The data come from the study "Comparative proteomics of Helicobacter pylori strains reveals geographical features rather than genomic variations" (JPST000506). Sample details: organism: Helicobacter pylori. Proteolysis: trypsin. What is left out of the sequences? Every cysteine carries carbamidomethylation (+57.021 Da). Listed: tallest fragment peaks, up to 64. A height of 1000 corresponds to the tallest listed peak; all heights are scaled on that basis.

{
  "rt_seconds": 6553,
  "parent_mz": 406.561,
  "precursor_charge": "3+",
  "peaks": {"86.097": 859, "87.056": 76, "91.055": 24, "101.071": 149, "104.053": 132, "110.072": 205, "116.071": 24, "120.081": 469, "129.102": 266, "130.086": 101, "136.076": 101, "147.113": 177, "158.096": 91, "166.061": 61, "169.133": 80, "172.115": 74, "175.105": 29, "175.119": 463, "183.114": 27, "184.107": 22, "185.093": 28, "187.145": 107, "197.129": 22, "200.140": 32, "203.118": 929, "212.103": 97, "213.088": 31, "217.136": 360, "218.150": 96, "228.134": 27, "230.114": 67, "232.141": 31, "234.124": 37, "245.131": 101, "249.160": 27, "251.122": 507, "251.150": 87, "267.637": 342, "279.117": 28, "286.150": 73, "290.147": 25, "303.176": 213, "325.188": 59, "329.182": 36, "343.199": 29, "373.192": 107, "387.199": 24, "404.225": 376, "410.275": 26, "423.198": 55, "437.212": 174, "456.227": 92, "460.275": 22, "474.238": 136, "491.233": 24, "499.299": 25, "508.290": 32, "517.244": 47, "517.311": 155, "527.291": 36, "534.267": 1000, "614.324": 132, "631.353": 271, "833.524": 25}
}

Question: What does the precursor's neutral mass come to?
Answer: 1216.661 Da, where the mass equals 3 times (m/z − 1.00728).

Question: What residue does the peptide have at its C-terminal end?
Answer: R = arginine.

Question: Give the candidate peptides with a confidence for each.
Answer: MLQTINLTQR
Confidence: secure, 99%

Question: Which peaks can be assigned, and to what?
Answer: 86.10 is immonium L/I, 87.06 is immonium N, 101.07 is immonium Q, 104.05 is immonium M, 175.12 is y1, 217.14 is a2, 245.13 is b2, 286.15 is y2-NH3, 303.18 is y2, 325.19 is y8³⁺, 329.18 is internal TIN, 343.20 is internal LQT, 373.19 is b3, 387.20 is y3-NH3, 404.23 is y3, 456.23 is b4-H2O, 474.24 is b4, 499.30 is y4-H2O, 517.31 is y4, 614.32 is y5-NH3, 631.35 is y5